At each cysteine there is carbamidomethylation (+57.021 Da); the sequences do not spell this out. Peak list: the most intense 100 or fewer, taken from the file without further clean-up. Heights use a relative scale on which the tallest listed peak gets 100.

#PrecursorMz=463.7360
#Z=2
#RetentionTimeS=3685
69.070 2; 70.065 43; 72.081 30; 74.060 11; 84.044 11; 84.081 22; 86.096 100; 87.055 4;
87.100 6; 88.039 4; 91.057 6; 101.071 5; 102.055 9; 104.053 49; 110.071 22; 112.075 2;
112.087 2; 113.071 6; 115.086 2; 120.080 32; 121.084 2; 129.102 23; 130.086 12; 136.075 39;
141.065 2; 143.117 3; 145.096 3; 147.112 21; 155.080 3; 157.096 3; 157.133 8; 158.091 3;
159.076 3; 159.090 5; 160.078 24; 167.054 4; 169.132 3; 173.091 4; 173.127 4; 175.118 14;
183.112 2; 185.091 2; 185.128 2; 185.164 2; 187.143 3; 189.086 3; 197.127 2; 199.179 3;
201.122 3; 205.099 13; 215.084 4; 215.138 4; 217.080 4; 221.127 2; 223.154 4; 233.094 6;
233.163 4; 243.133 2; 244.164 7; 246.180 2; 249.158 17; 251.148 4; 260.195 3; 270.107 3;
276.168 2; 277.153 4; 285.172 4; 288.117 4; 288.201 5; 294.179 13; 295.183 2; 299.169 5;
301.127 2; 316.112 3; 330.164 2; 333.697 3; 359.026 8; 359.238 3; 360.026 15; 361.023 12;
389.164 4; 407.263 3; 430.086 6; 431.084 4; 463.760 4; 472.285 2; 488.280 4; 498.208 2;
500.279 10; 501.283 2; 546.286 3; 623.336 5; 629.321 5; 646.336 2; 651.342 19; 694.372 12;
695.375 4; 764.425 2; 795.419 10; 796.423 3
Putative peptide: MTASEIFK [0.99]
Mods: none | Monoisotopic mass: 925.4579 Da | Share of listed intensity explained: 46% | Bond coverage: 6 of 7 | Protein match: Myosin Ic, paralog b (MYO1C, A0A671Y6T2) | Neutral mass: 925.457 Da | Order not shown by the fragments: S4-E5
Explained peaks:
- immonium T, 74.060
- immonium E-H2O, 84.044
- immonium K-NH3, 84.081
- immonium L/I, 86.096
- immonium L/I isotope, 87.100
- immonium E, 102.055
- immonium M, 104.053
- immonium F, 120.080
- immonium F isotope, 121.084
- y1-H2O+, 129.102
- y1-NH3+, 130.086
- y1+, 147.112
- a2+, 205.099
- b2-H2O+, 215.084
- b2+, 233.094
- ASE-H2O internal, 270.107
- y2-H2O+, 276.168
- y2-NH3+, 277.153
- ASE internal, 288.117
- y2+, 294.179
- y2+ isotope, 295.183
- SEI internal, 330.164
- TASE internal, 389.164
- y3+, 407.263
- y5+, 623.336
- y6+, 694.372
- y6+ isotope, 695.375
- y7+, 795.419
- y7+ isotope, 796.423

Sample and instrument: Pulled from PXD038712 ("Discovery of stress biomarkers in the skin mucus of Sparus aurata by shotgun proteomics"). In terms of species, the sample is from Sparus aurata. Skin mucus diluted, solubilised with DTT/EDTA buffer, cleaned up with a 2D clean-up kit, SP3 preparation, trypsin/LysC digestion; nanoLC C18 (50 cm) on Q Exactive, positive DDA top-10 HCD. Recorded for this sample: material: skin mucus; treatment: hypoxia. The peptides come from proteins digested with trypsin. MS instrument: Q Exactive.